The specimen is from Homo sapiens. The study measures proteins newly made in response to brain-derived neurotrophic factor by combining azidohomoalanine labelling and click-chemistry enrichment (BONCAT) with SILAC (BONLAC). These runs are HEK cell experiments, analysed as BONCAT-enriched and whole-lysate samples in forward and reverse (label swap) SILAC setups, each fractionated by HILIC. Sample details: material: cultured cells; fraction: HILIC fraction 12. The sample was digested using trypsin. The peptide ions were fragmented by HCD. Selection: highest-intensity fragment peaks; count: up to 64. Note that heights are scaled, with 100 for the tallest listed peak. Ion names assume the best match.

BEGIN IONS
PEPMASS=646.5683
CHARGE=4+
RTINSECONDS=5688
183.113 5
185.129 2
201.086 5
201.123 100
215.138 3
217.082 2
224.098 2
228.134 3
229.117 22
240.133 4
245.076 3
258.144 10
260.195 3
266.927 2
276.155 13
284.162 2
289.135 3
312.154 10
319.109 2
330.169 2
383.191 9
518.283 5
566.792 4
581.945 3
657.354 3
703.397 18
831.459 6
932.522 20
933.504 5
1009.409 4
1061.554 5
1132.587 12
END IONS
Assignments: 185.129 int. AL; 201.086 int. AE; 201.123 a2+; 215.138 int. LT; 217.082 int. DE-CO; 229.117 b2+; 245.076 int. DE; 258.144 y2-H2O+; 276.155 y2+; 289.135 int. C[Carbamidomethyl]K; 312.154 b3-H2O+; 330.169 b3+; 383.191 b4-H2O+; 518.283 y4+; 566.792 y10++; 703.397 y6+; 831.459 y7+; 932.522 y8+; 1061.554 y9+; 1132.587 y10+
Candidates, best first:
  DLTALC[Carbamidomethyl]KEYDELAETQGKLEEK, probability 90%
PTMs: carbamidomethylation on C6
Formula: C110H179N27O42S
Theoretical neutral mass: 2582.2422 Da
Source protein: Lysine-specific histone demethylase 1A (KDM1A, O60341)
Protein positions: 486-507
Species: Homo sapiens
Observed mass: 2582.244 Da
Order not shown by the fragments: D1-L2, A4-L12, G17-K18, L19-E20, E21-K22